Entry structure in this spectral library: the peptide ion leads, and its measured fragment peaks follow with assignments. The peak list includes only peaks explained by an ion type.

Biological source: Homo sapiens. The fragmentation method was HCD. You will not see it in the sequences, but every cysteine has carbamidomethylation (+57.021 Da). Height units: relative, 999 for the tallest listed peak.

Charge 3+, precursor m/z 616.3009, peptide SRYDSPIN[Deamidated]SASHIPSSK
<peaks>
mz=1179.532 int=210 "b11"
mz=1161.520 int=108 "b11-H2O"
mz=1092.501 int=102 "b10"
mz=1028.499 int=343 "y10"
mz=934.429 int=369 "b8"
mz=913.474 int=167 "y9"
mz=826.443 int=104 "y8"
mz=819.400 int=202 "b7"
mz=755.406 int=319 "y7"
mz=715.343 int=263 "b13++"
mz=668.377 int=146 "y6"
mz=658.799 int=393 "b12++"
mz=649.794 int=233 "b12-H2O++"
mz=609.265 int=999 "b5"
mz=591.255 int=218 "b5-H2O"
mz=531.315 int=238 "y5"
mz=522.230 int=255 "b4"
mz=511.236 int=88 "b9++"
mz=457.242 int=287 "y9++"
mz=418.231 int=996 "y4"
mz=400.220 int=131 "y4-H2O"
mz=378.207 int=146 "y7++"
mz=353.663 int=439 "b6++"
mz=344.659 int=146 "b6-H2O++"
mz=334.691 int=155 "y6++"
mz=326.171 int=141 "int(PIN[Deamidated])"
mz=321.177 int=92 "y3"
mz=251.151 int=112 "int(HI)"
mz=234.146 int=118 "y2"
mz=225.100 int=113 "int(SH)"
mz=147.113 int=132 "y1"
mz=129.103 int=145 "y1-H2O"
mz=110.072 int=339 "imm H"
</peaks>
Est. probability: 0.90

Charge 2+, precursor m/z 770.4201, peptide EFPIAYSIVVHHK
<peaks>
mz=1263.717 int=93 "y11"
mz=1166.665 int=107 "y10"
mz=1053.580 int=753 "y9"
mz=982.546 int=471 "y8"
mz=819.481 int=354 "y7"
mz=732.452 int=74 "y6"
mz=632.363 int=389 "y11++"
mz=623.358 int=89 "y11-H2O++"
mz=619.367 int=111 "y5"
mz=558.288 int=88 "b5"
mz=540.276 int=84 "b5-H2O"
mz=520.298 int=259 "y4"
mz=469.243 int=91 "b4-H2O"
mz=421.231 int=385 "y3"
mz=356.161 int=135 "b3-H2O"
mz=284.172 int=273 "y2"
mz=282.181 int=319 "int(PIA)"
mz=277.117 int=243 "b2"
mz=275.124 int=100 "int(HH)"
mz=266.161 int=92 "y2-H2O"
mz=249.122 int=374 "a2"
mz=235.107 int=284 "int(AY)"
mz=211.144 int=282 "int(PI)"
mz=207.113 int=365 "int(AY-CO)"
mz=183.149 int=999 "int(PI-CO)"
mz=136.076 int=136 "imm Y"
mz=120.081 int=118 "imm F"
mz=110.071 int=113 "imm H"
</peaks>
Est. probability: 0.99

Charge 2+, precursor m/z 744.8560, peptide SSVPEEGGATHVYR
<peaks>
mz=1215.574 int=459 "y11"
mz=1118.525 int=209 "y10"
mz=989.475 int=563 "y9"
mz=971.468 int=54 "y9-H2O"
mz=860.435 int=425 "y8"
mz=803.415 int=170 "y7"
mz=675.357 int=159 "y5"
mz=657.820 int=43 "y12++"
mz=608.289 int=999 "y11++"
mz=599.284 int=100 "y11-H2O++"
mz=574.311 int=176 "y4"
mz=550.758 int=114 "y10-H2O++"
mz=495.244 int=49 "y9++"
mz=486.237 int=57 "y9-H2O++"
mz=437.249 int=111 "y3"
mz=356.144 int=141 "int(PEE)"
mz=338.180 int=182 "y2"
mz=256.129 int=123 "b3-H2O"
mz=227.102 int=367 "int(PE)"
mz=199.107 int=304 "int(PE-CO)"
mz=175.118 int=44 "y1"
</peaks>
Est. probability: 0.99

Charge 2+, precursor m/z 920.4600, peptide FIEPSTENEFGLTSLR
<peaks>
mz=1579.761 int=107 "y14"
mz=1450.715 int=776 "y13"
mz=1353.670 int=179 "y12"
mz=1266.635 int=188 "y11"
mz=1165.583 int=106 "y10"
mz=1036.544 int=259 "y9"
mz=922.496 int=106 "y8"
mz=793.455 int=317 "y7"
mz=725.861 int=409 "y13++"
mz=716.850 int=74 "y13-H2O++"
mz=646.387 int=298 "y6"
mz=476.282 int=202 "y4"
mz=459.259 int=138 "y4-NH3"
mz=390.201 int=82 "b3"
mz=375.234 int=150 "y3"
mz=261.159 int=527 "b2"
mz=233.164 int=999 "a2"
mz=185.091 int=134 "int(PS)"
mz=175.119 int=210 "y1"
mz=120.081 int=603 "imm F"
</peaks>
Est. probability: 0.99

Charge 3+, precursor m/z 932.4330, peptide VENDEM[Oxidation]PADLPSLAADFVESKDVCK
<peaks>
mz=1665.795 int=406 "y15"
mz=1368.641 int=243 "y12"
mz=1297.618 int=123 "y11"
mz=1226.573 int=209 "y10"
mz=1111.549 int=113 "y9"
mz=1105.536 int=207 "y20++ isotope"
mz=1105.031 int=110 "y20++"
mz=1031.507 int=999 "y19++"
mz=964.474 int=102 "y8"
mz=911.094 int=93 "p-CH4SO+++"
mz=889.943 int=99 "y16++"
mz=865.403 int=121 "y7"
mz=833.410 int=399 "y15++"
mz=736.367 int=185 "y6"
mz=406.210 int=130 "y3"
mz=397.206 int=213 "int(PADL)"
mz=392.112 int=97 "int(DEM[Oxidation])"
mz=369.213 int=304 "int(PSLA)"
mz=359.118 int=205 "int(END)"
mz=307.142 int=236 "y2"
mz=284.123 int=506 "int(PAD)"
mz=277.084 int=113 "int(EM[Oxidation])"
mz=230.076 int=212 "int(ND)"
mz=229.117 int=388 "b2"
mz=201.123 int=401 "a2"
mz=129.102 int=98 "y1-H2O"
mz=120.081 int=254 "imm F"
</peaks>
Est. probability: 0.99